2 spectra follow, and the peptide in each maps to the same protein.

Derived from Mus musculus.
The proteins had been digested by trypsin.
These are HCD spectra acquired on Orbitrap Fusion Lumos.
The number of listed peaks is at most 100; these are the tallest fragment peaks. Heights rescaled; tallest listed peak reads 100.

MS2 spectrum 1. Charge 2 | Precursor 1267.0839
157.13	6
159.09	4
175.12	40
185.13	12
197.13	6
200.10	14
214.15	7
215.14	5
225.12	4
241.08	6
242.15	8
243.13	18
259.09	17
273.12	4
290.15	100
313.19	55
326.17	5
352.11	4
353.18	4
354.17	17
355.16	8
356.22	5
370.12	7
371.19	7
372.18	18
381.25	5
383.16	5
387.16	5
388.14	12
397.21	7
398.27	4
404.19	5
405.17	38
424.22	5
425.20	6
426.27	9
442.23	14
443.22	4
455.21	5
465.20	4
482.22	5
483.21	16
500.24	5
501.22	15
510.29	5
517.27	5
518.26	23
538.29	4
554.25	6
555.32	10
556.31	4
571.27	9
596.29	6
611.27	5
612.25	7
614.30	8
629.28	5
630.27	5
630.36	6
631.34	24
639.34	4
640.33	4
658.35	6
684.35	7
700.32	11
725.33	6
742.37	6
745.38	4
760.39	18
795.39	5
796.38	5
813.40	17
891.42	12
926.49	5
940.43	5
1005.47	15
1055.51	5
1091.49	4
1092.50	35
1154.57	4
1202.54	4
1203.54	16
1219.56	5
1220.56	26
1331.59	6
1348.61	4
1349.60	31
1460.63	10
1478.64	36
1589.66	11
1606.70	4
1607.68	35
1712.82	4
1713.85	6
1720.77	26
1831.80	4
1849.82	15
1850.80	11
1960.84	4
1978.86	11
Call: IAQLEEELEEEQSNMELLN[Deamidated]DR
Conf.: very high
Labelled peaks:
157.13 → a2
175.12 → y1
185.13 → b2
200.10 → int. AQ
214.15 → int. QL-CO
215.14 → int. LE-CO
225.12 → int. LE-H2O
241.08 → int. EE-H2O
242.15 → int. QL
243.13 → int. LE
259.09 → int. EE
273.12 → y2-NH3
290.15 → y2
313.19 → b3
353.18 → int. QLE-H2O
354.17 → int. LEE-H2O
356.22 → int. ELL
370.12 → int. EEE-H2O
371.19 → int. QLE
372.18 → int. LEE
387.16 → y3-H2O
388.14 → int. EEE
398.27 → a4
405.17 → y3
426.27 → b4
442.23 → int. AQLE
500.24 → int. QLEE
501.22 → int. LEEE
518.26 → y4
538.29 → b5-NH3
555.32 → b5
631.34 → y5
684.35 → b6
742.37 → y6-H2O
760.39 → y6
795.39 → b7-H2O
796.38 → b7-NH3
813.40 → b7
891.42 → y7
926.49 → b8
1005.47 → y8
1055.51 → b9
1092.50 → y9
1202.54 → y10-H2O
1203.54 → y10-NH3
1220.56 → y10
1331.59 → y11-H2O
1349.60 → y11
1460.63 → y12-H2O
1478.64 → y12
1589.66 → y13-H2O
1607.68 → y13
1720.77 → y14
1831.80 → y15-H2O
1849.82 → y15
1960.84 → y16-H2O
1978.86 → y16

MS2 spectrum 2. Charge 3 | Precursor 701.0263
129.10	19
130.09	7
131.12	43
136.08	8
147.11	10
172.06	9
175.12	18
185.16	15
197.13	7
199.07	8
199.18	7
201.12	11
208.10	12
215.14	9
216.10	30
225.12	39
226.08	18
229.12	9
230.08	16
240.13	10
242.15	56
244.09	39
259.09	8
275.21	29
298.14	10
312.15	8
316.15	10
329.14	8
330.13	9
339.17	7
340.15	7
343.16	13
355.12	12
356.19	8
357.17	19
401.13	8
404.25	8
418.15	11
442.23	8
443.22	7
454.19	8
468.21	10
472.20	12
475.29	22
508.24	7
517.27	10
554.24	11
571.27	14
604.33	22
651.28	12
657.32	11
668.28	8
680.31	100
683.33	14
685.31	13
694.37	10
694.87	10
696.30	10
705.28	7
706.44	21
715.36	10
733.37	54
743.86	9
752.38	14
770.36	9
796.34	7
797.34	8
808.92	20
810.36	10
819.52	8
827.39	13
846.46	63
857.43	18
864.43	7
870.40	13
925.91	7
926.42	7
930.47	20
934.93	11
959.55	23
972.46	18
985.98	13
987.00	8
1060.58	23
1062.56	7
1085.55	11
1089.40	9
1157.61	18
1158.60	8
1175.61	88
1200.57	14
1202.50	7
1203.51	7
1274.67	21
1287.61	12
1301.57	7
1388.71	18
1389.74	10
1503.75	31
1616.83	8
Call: LQNELDNVS[Formyl]TLLEEAEKK
Conf.: high
Labelled peaks:
129.10 → y1-H2O
130.09 → y1-NH3
147.11 → y1
197.13 → int. TL-H2O
201.12 → int. LD-CO
215.14 → int. TL
216.10 → int. NE-CO
225.12 → b2-NH3
226.08 → int. NE-H2O
229.12 → int. LD
230.08 → int. DN
242.15 → b2
244.09 → int. NE
259.09 → int. EE
275.21 → y2
298.14 → int. VS[Formyl]T-H2O
316.15 → int. VS[Formyl]T
329.14 → int. DNV
330.13 → int. EEA
339.17 → b3-NH3
343.16 → int. LDN
356.19 → b3
357.17 → int. NEL
404.25 → y3
442.23 → int. LDNV
443.22 → int. LEEA
468.21 → b4-NH3
472.20 → int. NELD
475.29 → y4
604.33 → y5
694.87 → y12(2+)
715.36 → y6-H2O
733.37 → y6
743.86 → y13-NH3(2+)
752.38 → y13(2+)
808.92 → y14(2+)
810.36 → b7-NH3
827.39 → b7
846.46 → y7
864.43 → y15-H2O(2+)
930.47 → y16(2+)
959.55 → y8
985.98 → y17-NH3(2+)
1060.58 → y9
1157.61 → y10-H2O
1158.60 → y10-NH3
1175.61 → y10
1274.67 → y11
1388.71 → y12
1503.75 → y13
1616.83 → y14

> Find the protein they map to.
Myosin-10 (Myh10, Q61879).